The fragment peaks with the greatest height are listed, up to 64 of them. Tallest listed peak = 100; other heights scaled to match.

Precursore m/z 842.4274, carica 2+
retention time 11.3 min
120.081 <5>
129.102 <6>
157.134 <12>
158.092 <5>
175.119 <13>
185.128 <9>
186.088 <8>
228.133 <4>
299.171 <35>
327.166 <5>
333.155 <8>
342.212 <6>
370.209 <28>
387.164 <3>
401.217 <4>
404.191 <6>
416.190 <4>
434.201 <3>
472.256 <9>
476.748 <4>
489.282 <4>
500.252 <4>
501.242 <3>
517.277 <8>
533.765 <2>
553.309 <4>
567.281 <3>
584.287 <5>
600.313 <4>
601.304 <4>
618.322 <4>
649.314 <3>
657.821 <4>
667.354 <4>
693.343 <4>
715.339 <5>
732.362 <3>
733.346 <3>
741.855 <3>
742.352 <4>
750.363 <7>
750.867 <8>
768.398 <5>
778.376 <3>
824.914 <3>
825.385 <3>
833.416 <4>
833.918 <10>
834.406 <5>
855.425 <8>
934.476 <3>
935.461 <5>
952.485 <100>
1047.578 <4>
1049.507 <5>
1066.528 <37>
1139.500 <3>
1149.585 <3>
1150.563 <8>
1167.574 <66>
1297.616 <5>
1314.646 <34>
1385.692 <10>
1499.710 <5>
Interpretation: AINAFTNPSTNSYKR
Confidence: 0.98
Mods: none; Chemical formula: C73H114N22O24; Calculated mass: 1682.8376 Da; Precursor error: +1.6 ppm; Observed mass: 1682.840 Da
Peak assignments: 952.485 y8; 1167.574 y10; 1066.528 y9; 299.171 b3; 1314.646 y11; 370.209 b4; 175.119 y1; 157.134 a2; 1385.692 y12; 833.918 p-NH3^2+; 185.128 b2; 1150.563 y10-NH3; 186.088 int NA; 750.867 y13^2+ isotope; 333.155 int NAF; 855.425 y7; 517.277 b5; 750.363 y13^2+; 342.212 a4; 715.339 b7-NH3; 768.398 y6; 1049.507 y9-NH3; 158.092 y1-NH3; 935.461 y8-NH3; 584.287 y10^2+; 1499.710 y13; 120.081 imm. F; 1297.616 y11-NH3; 693.343 y12^2+; 618.322 b6; 228.133 int IN; 553.309 y4; 742.352 y13-NH3^2+ isotope; 476.748 y8^2+; 489.282 a5; 833.416 p-H2O^2+; 657.821 y11^2+; 600.313 b6-H2O; 601.304 b6-NH3; 667.354 y5; 500.252 b5-NH3; 934.476 y8-H2O; 649.314 y11-NH3^2+; 741.855 y13-NH3^2+; 434.201 int NAFT; 732.362 b7; 533.765 y9^2+

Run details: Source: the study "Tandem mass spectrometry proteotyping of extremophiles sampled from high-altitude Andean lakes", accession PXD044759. Cells grown in liquid culture; proteins loaded on SP3 beads, reduced, alkylated and trypsin-digested; peptides analysed by shotgun LC-MS/MS on a Q Exactive HF. Conditions of this sample: organism: unclassified Chromatiaceae bacterium; strain: isolate SS13; material: cells. The digesting enzyme was trypsin. Acquisition instrument: Q Exactive HF.